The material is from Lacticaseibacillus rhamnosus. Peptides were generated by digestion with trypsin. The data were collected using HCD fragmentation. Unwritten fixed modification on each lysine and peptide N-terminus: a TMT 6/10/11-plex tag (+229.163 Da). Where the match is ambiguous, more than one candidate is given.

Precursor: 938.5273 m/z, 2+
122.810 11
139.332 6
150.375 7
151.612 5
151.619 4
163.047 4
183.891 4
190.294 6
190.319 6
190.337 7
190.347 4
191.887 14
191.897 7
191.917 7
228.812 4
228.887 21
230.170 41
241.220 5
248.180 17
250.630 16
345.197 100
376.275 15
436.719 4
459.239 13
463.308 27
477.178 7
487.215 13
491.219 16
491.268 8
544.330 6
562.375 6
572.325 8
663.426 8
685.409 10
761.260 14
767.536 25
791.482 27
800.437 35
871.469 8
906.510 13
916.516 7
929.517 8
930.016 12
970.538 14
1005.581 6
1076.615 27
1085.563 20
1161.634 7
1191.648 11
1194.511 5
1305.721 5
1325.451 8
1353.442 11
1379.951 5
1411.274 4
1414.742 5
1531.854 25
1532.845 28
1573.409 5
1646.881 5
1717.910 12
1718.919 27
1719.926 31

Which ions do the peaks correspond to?
376.275: y1, 463.308: y2, 562.375: y3, 663.426: y4, 791.482: y5, 906.510: y6, 1005.581: y7, 1076.615: y8, 1191.648: y9, 1531.854: y12, 345.197: b1, 459.239: b2, 572.325: b3, 685.409: b4, 800.437: b5, 871.469: b6, 970.538: b7, 1085.563: b8, 544.330: a3, 929.517: p-H2O++, 930.016: p-NH3++, 230.170: tag ion, 1532.845: y12 M+1

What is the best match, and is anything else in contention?
N[Deamidated]NLLDAVDQTVSK 0.98

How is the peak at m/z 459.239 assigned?
m/z 459.239 is b2: the first 2 residues (NN), charge 1+.